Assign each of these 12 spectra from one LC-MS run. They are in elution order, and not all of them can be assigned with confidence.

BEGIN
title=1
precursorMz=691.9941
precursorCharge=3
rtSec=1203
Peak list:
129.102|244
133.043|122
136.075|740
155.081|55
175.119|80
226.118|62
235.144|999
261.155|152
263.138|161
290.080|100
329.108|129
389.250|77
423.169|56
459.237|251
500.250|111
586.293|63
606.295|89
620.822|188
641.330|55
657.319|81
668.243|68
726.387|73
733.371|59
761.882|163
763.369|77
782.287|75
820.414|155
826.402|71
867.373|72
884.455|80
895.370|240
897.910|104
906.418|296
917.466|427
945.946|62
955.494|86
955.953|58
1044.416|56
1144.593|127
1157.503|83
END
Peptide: YVC(cam)EGPSHGGLPGASSEKNK (prob. 0.99)
Precursor mass error: +0.9 ppm | Bonds covered: 12 of 19
Peak labels: y2 +NK 261.16, y3 +K 389.25, y8 820.41, y9 +P 917.47, y9^2 459.24, y12 +GGL 1144.59, y13^2 +H 641.33, y15^2 +PS 733.37, y16^2 +G 761.88, y17^2 +E 826.40, y18^2 +C(cam) 906.42, y19^2 +V 955.95, b2 +YV 263.14, b3 +C(cam) 423.17, b10 1044.42, b11 +L 1157.50, y1-18 129.10, y18-17^2 897.91, a2 235.14, internal-GP 155.08, internal-PGA 226.12, internal-C(cam)E 290.08, Imm-C(cam) 133.04, Imm-Y 136.08

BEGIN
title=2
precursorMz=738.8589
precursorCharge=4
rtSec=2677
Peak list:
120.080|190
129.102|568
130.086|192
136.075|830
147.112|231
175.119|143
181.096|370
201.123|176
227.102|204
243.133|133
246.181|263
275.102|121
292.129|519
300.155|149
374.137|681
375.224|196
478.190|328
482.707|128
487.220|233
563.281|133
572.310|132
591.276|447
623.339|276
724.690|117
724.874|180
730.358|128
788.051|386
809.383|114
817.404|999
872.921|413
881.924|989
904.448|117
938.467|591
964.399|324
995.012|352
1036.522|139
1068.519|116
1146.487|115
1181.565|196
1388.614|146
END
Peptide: YQADIPEM(ox)LLEGESDEREQSKLEVK (prob. 0.99)
Precursor mass error: -0.2 ppm | Bonds covered: 12 of 24
Peak labels: y1 +K 147.11, y2 +V 246.18, y3 +E 375.22, y10^2 623.34, y14^2 817.40, y15^2 +E 881.92, y16^2 +L 938.47, y17^2 +L 995.01, y18^2 +M(ox) 1068.52, y20^2 +PE 1181.57, y20^3 788.05, b2 +YQ 292.13, b4 +AD 478.19, b5 +I 591.28, b8 +PEM(ox) 964.40, y1-18 129.10, y1-17 130.09, y15-18^2 872.92, y18-64^2 1036.52, b2-17 275.10, a5 563.28, internal-PE 227.10, internal-LE 243.13, internal-ADI 300.16, internal-PEM(ox) 374.14, internal-IPEM(ox) 487.22, Imm-Y 136.08

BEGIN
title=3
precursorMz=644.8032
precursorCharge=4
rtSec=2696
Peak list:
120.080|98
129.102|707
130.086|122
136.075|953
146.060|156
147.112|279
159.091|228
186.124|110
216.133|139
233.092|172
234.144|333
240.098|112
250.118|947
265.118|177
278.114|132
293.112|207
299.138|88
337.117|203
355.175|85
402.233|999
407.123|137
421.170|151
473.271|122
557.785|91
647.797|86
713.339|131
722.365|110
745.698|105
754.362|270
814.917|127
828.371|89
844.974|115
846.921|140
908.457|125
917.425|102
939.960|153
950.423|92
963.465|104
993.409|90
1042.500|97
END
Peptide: NYYEQWGKLTDC(cam)VVM(ox)RDPASK (prob. 0.90)
Precursor mass error: +0.1 ppm | Bonds covered: 7 of 20
Peak labels: y1 +K 147.11, y2 +S 234.14, y4 +PA 402.23, y13^2 754.36, y15^2 +GK 846.92, y16^2 +W 939.96, b2 +NY 278.11, y1-18 129.10, y1-17 130.09, y2-18 216.13, y13-64^2 722.37, y15-64^2 814.92, a2 250.12, internal-GK 186.12, internal-YE-28 265.12, internal-YE 293.11, internal-YEQ 421.17, Imm-Y 136.08, Imm-W 159.09

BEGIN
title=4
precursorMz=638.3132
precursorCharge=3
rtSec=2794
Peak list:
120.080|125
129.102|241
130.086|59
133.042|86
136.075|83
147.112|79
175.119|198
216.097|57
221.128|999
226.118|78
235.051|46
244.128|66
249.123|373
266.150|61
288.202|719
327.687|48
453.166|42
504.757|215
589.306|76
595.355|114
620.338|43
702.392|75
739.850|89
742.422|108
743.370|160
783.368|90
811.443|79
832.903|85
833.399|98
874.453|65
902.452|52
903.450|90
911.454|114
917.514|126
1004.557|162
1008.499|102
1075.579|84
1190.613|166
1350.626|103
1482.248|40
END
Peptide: TFVSGAC(cam)DASSKLWDIR (prob. 0.99)
Precursor mass error: +1.5 ppm | Bonds covered: 12 of 16
Peak labels: y1 +R 175.12, y2 +I 288.20, y4 +WD 589.31, y5 +L 702.39, y7 +SK 917.51, y8 +S 1004.56, y9 +A 1075.58, y10 +D 1190.61, y11 +C(cam) 1350.63, y13^2 +GA 739.85, y14^2 +S 783.37, y15^2 +V 832.90, b2 +TF 249.12, a2 221.13, internal-SGA 216.10, internal-VSG-18 226.12, internal-VSG 244.13, Imm-F 120.08, Imm-C(cam) 133.04, y15^2+i 833.40

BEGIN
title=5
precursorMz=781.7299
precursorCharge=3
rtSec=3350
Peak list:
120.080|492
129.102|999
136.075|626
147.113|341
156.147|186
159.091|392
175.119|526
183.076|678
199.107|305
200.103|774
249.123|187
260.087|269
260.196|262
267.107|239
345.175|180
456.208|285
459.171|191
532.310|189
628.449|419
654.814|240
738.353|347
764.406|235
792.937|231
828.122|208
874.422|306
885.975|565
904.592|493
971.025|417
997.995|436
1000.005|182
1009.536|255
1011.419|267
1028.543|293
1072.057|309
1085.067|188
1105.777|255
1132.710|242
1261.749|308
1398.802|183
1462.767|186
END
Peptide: AQSDGIWGEHEIDYILLVRK as its M+1 isotope (prob. 0.90)
Bonds covered: 11 of 19
Peak labels: y1 +K 147.11, y5 628.45, y7 +YI 904.59, y9 +ID 1132.71, y10 +E 1261.75, y11 +H 1398.80, y13^2 +GE 792.94, y14^2 +W 885.98, y16^2 +GI 971.03, y17^2 +D 1028.54, y18^2 +S 1072.06, b2 +AQ 200.10, y1-18 129.10, b2-17 183.08, internal-SDG 260.09, internal-EH 267.11, Imm-Y 136.08, Imm-W 159.09

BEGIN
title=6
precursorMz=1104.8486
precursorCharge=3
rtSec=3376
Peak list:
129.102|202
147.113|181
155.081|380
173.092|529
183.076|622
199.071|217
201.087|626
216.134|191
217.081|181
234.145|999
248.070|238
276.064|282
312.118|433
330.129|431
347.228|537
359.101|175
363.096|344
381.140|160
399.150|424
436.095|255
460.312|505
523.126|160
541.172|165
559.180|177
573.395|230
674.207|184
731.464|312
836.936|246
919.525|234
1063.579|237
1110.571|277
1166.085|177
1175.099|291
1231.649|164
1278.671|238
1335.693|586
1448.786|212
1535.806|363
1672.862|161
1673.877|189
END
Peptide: EAESC(cam)DC(cam)LQGFQ(deam)LTHSLGGGTGSGMGTLLLSK (prob. 0.35); alternatively EAESC(cam)DC(cam)LQGFQ(deam)LTHSLGGGTGSGMGTLLISK (prob. 0.35); alternatively EAESC(cam)DC(cam)LQGFQLTHSLGGGTGSGMGTLLLSK as its M+1 isotope (prob. 0.20)
Peak labels (top candidate): y1 +K 147.11, y2 +S 234.15, y3 +L 347.23, y4 +L 460.31, y5 +L 573.40, y7 +GT 731.46, y9 +GM 919.53, y11 +GS 1063.58, y14 +GGT 1278.67, y15 +G 1335.69, y16 +L 1448.79, y17 +S 1535.81, y18 +H 1672.86, y18^2 836.94, y23^2 1110.57, b2 +EA 201.09, b3 +E 330.13, y1-18 129.10, y2-18 216.13, y24-17^2 1166.09, b2-18 183.08, b3-18 312.12, b4-18 399.15, b5-18 559.18, b6-18 674.21, a2 173.09, internal-ES-18 199.07, internal-ES 217.08, internal-SC(cam) 248.07, internal-C(cam)D 276.06, internal-SC(cam)D 363.10, internal-C(cam)DC(cam) 436.10, internal-SC(cam)DC(cam) 523.13, y18+i 1673.88

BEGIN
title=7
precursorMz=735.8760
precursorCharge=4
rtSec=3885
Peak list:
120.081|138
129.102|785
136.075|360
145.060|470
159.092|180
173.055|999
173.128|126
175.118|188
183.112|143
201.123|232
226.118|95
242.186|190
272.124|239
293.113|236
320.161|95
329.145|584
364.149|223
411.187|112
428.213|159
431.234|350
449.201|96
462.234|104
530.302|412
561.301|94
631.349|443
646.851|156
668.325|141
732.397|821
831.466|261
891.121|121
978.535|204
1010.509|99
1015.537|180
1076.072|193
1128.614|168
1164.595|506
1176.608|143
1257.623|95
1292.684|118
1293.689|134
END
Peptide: (carb)-EVGVYEALKDDSWLKGEFVTTVQQR (prob. 0.99)
Precursor mass error: +2.9 ppm | Bonds covered: 13 of 24
Peak labels: y1 +R 175.12, y3 +QQ 431.23, y4 +V 530.30, y5 +T 631.35, y6 +T 732.40, y7 +V 831.47, y8 +F 978.54, y10 +GE 1164.60, y11 +K 1292.68, y11^2 646.85, b1 +(carb)-E 173.06, b2 +V 272.12, b3 +G 329.15, b4 +V 428.21, y17-17^2 1010.51, a1 145.06, internal-VT-28 173.13, internal-VT-18 183.11, internal-VT 201.12, internal-LK 242.19, internal-YE 293.11, internal-GVY 320.16, internal-YEA 364.15, internal-GVYE 449.20, internal-KGEF 462.23, Imm-F 120.08, Imm-Y 136.08, Imm-W 159.09, y11+i 1293.69

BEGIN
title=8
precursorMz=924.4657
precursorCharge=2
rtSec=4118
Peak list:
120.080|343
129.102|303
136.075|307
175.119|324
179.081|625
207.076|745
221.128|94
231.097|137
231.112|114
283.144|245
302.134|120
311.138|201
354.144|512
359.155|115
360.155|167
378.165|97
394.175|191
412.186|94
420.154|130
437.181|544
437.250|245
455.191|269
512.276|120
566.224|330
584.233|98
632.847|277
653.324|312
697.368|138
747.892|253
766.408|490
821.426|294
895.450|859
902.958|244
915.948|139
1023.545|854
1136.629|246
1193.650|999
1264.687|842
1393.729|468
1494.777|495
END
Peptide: (carb)-YFTEAGLKELSEYVR (prob. 0.99)
Precursor mass error: +3.6 ppm | Bonds covered: 12 of 14
Peak labels: y1 +R 175.12, y3 +YV 437.25, y5 +SE 653.32, y6 +L 766.41, y7 +E 895.45, y8 +K 1023.55, y8^2 512.28, y9 +L 1136.63, y10 +G 1193.65, y11 +A 1264.69, y11^2 632.85, y12 +E 1393.73, y12^2 697.37, y13 +T 1494.78, y13^2 747.89, y14^2 +F 821.43, b1 +(carb)-Y 207.08, b2 +F 354.14, b3 +T 455.19, b4 +E 584.23, b3-18 437.18, b4-18 566.22, a1 179.08, p-17^2 915.95, internal-TE 231.10, internal-TEA 302.13, internal-TEAG 359.16, internal-FTE-18 360.16, internal-FTE 378.17, Imm-F 120.08, Imm-Y 136.08

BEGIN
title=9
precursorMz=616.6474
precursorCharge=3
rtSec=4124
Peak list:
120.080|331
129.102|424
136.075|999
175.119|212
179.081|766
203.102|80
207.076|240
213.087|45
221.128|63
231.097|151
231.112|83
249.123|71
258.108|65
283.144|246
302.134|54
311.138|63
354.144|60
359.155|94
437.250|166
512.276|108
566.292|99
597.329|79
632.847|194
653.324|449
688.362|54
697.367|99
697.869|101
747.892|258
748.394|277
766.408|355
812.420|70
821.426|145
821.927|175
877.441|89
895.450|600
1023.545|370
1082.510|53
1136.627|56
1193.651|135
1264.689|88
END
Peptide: (carb)-YFTEAGLKELSEYVR (prob. 0.99)
Precursor mass error: +5.5 ppm | Bonds covered: 13 of 14
Peak labels: y1 +R 175.12, y3 +YV 437.25, y4 +E 566.29, y5 +S 653.32, y6 +L 766.41, y7 +E 895.45, y8 +K 1023.55, y8^2 512.28, y9 +L 1136.63, y10 +G 1193.65, y10^2 597.33, y11 +A 1264.69, y11^2 632.85, y12^2 +E 697.37, y13^2 +T 747.89, y14^2 +F 821.43, b1 +(carb)-Y 207.08, b2 +F 354.14, b9 1082.51, y6-18 748.39, y7-18 877.44, y12-18^2 688.36, y14-18^2 812.42, a1 179.08, internal-TE-28 203.10, internal-TE-18 213.09, internal-FT-28 221.13, internal-TE 231.10, internal-FT-18 231.11, internal-FT 249.12, internal-EAG 258.11, internal-TEA 302.13, internal-TEAG 359.16, Imm-F 120.08, Imm-Y 136.08, y12^2+i 697.87, y14^2+i 821.93

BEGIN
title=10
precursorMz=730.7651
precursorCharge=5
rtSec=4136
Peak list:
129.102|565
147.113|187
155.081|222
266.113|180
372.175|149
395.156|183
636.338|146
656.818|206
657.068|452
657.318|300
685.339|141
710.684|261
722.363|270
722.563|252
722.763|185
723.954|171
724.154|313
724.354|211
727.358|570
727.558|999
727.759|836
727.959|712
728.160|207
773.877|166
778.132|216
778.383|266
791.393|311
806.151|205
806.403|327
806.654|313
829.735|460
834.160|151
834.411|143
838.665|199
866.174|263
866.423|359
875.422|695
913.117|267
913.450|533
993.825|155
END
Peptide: (carb)-KQELEEILHDLESRVEEEEERNQILQNEK (prob. 0.90)
Precursor mass error: +0.7 ppm | Bonds covered: 8 of 28
Peak labels: y1 +K 147.11, y10^2 636.34, y17^3 710.68, y19^3 +LE 791.39, y20^3 +D 829.74, y21^3 +H 875.42, y22^3 +L 913.12, y24^3 +EI 993.83, y1-18 129.10, p-17^5 727.36, internal-ELE 372.18, p-17^5+i 727.56, p-17^5+2i 727.76, p-17^5+3i 727.96, y22^3+i 913.45

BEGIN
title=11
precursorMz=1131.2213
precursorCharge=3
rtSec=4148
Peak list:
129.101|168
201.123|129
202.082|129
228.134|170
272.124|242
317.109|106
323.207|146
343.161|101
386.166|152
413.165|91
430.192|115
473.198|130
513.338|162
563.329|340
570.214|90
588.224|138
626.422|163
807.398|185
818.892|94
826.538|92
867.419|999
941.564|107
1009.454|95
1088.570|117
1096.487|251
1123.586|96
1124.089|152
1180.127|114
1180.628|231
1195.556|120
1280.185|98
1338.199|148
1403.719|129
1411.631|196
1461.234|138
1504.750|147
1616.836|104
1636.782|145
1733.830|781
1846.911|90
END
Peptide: (ac)-DLNSDMDSILASLKLPPKSEVSSDEDIQFR (prob. 0.90)
Precursor mass error: -2.4 ppm | Bonds covered: 12 of 29
Peak labels: y4 563.33, y6 +ED 807.40, y8 +SD 1009.45, y9 +S 1096.49, y10 +V 1195.56, y12 +SE 1411.63, y14 +PK 1636.78, y14^2 818.89, y15 +P 1733.83, y15^2 867.42, y16 +L 1846.91, y20^2 1123.59, y21^2 +L 1180.13, y23^2 +SI 1280.19, internal-SI 201.12, internal-NS 202.08, internal-LN 228.13, internal-NSD 317.11, internal-PPK 323.21, internal-LNSD 430.19, y20^2+i 1124.09, y21^2+i 1180.63

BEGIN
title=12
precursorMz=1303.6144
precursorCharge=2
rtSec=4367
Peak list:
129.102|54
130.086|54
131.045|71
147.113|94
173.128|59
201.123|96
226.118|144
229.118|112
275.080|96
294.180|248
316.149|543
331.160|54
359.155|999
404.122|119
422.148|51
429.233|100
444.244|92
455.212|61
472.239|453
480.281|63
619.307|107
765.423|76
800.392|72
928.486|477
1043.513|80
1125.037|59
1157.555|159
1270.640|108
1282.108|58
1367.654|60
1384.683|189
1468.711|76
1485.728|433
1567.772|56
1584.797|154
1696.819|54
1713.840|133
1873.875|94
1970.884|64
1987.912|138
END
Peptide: (carb)-SLDLFNC(cam)EVTNLNDYRESVFK (prob. 0.99)
Precursor mass error: +0.9 ppm | Bonds covered: 17 of 20
Peak labels: y1 +K 147.11, y2 +F 294.18, y4 +SV 480.28, y6 +RE 765.42, y7 +Y 928.49, y8 +D 1043.51, y9 +N 1157.56, y10 +L 1270.64, y11 +N 1384.68, y12 +T 1485.73, y13 +V 1584.80, y14 +E 1713.84, y15 +C(cam) 1873.88, y16 +N 1987.91, b1 +(carb)-S 131.05, b3 +LD 359.16, b4 +L 472.24, b5 +F 619.31, y1-18 129.10, y1-17 130.09, y11-17 1367.65, y12-17 1468.71, y13-17 1567.77, y14-17 1696.82, y16-17 1970.88, b2-18 226.12, a3 331.16, a4 444.24, internal-VT-28 173.13, internal-VT 201.12, internal-LD 229.12, internal-NC(cam) 275.08, internal-ESV 316.15, internal-NC(cam)E 404.12, internal-FNC(cam) 422.15

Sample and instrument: The sample was sourced from Homo sapiens. Conditions of this sample: clinical group: histologically normal; time: fetal; material: testis; extract: basic reversed-phase peptide fractionation; method: basic reversed-phase fractionation, LTQ Orbitrap Elite; fraction: 26. Proteolysis was carried out with trypsin. Fragmentation method: HCD.